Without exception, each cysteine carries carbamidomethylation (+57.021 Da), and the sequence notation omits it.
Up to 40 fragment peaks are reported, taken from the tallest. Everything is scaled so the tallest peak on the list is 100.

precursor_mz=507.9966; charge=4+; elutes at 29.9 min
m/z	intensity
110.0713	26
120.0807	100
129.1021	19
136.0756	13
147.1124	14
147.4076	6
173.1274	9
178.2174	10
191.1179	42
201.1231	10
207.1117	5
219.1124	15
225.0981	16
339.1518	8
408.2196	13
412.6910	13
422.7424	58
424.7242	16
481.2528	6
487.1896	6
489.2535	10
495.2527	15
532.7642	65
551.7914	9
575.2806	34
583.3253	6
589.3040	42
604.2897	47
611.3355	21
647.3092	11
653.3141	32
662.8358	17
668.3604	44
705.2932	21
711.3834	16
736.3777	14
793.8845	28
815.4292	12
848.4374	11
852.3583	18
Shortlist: {"AFSHDFFLSEHQRTHIG": "near certain, 99%"}
Mods: none
Chemical formula: C92H129N27O26
Share of listed intensity explained: 72%
Bond coverage: 12 of 16
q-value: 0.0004
Cleavage: one end was not made by the enzyme
Order taken from the database: R13-G17
Peaks accounted for: 110.0713 [Imm-H], 120.0807 [Imm-F], 173.1274 [int(LS-CO)], 191.1179 [a2], 201.1231 [int(LS)], 219.1124 [b2], 225.0981 [int(SH)], 408.2196 [int(FFL)], 424.7242 [y7 2+], 487.1896 [int(FSHD)], 489.2535 [y8 2+], 495.2527 [int(FFLS)], 532.7642 [y9 2+], 575.2806 [y14 3+], 583.3253 [y5], 589.3040 [y10 2+], 604.2897 [y15 3+], 653.3141 [y16 3+], 662.8358 [y11 2+], 705.2932 [b6], 711.3834 [y6], 736.3777 [y12 2+], 793.8845 [y13 2+], 848.4374 [y7], 852.3583 [b7]

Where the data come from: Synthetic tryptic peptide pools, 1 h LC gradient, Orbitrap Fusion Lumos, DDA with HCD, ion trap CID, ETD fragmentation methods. Sample details: run type: standard; material: synthetic tryptic peptide pool. Ions fragmented via HCD. Sample: chemically synthesised peptides.